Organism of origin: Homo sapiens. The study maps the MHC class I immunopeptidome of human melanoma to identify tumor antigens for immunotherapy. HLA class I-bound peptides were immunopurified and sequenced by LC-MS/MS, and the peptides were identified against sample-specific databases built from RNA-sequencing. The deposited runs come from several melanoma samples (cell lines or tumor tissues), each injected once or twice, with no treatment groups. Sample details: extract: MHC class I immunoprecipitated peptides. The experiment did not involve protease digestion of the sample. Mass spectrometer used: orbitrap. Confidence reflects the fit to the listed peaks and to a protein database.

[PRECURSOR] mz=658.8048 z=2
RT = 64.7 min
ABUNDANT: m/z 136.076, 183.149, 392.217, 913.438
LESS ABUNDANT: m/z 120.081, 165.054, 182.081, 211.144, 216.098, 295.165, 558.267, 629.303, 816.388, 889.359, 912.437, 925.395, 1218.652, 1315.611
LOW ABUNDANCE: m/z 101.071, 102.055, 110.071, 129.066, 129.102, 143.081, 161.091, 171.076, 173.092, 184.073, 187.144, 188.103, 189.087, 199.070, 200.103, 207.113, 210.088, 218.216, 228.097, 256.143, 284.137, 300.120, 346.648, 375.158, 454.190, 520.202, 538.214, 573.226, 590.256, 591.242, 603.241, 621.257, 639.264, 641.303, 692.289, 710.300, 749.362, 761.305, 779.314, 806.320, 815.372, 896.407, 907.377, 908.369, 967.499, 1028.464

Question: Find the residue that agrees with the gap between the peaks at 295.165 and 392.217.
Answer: Measured gap 97.052 versus residue mass 97.053: a match to proline (P).

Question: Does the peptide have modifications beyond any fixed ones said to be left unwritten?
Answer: No modifications to list.

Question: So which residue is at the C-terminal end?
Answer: Tyrosine (Y)

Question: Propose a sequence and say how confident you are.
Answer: TSEGYTASQPLY - 0.99

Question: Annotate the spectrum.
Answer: 101.071 (immonium Q) | 102.055 (immonium E) | 136.076 (immonium Y) | 161.091 (a2) | 171.076 (b2-H2O) | 182.081 (y1) | 189.087 (b2) | 295.165 (y2) | 300.120 (b3-H2O) | 392.217 (y3) | 520.202 (b5-H2O) | 538.214 (b5) | 621.257 (b6-H2O) | 639.264 (b6) | 692.289 (b7-H2O) | 710.300 (b7) | 779.314 (b8-H2O) | 907.377 (b9-H2O) | 908.369 (b9-NH3) | 925.395 (b9)

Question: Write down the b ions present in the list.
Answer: b2, b5, b6, b7 and b9.

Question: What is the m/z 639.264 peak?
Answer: m/z 639.264: b6, the first 6 residues (TSEGYT), charge 1+.

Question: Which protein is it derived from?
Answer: Caprin-1 (CAPRIN1, Q14444), residues 438 to 449.